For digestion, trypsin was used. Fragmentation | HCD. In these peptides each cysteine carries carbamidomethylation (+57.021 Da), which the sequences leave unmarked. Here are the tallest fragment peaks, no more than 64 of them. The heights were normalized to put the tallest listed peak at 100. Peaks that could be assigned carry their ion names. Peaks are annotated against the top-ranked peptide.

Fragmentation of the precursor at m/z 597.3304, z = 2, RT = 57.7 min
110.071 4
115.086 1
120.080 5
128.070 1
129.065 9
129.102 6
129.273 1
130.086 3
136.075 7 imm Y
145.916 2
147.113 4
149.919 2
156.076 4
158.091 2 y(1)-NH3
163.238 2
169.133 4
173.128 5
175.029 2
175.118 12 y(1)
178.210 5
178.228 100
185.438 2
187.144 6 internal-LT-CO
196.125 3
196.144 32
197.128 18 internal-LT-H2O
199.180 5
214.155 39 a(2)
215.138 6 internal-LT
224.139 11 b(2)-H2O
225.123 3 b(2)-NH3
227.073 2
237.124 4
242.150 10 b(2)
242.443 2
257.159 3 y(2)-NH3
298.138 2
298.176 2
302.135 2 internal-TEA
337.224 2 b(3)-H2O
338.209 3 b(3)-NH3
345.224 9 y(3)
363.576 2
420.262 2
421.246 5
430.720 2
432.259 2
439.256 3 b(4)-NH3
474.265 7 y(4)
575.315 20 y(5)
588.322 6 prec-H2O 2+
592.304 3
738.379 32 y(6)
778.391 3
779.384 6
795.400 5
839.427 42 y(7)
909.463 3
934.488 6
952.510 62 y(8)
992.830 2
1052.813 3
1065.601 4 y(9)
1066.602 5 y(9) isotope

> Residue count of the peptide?
10 residues.

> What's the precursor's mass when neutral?
Evaluating 2 × (m/z − 1.00728) gives 1192.646 Da.

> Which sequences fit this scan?
  QILTYTEAVR (confident, 99%)

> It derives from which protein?
Uncharacterized protein (At5g28740, A0A178ULT4), residues 402 to 411; the same sequence is also encoded elsewhere (other genes: 3).

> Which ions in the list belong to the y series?
y1, y3, y4, y5, y6, y7, y8 and y9.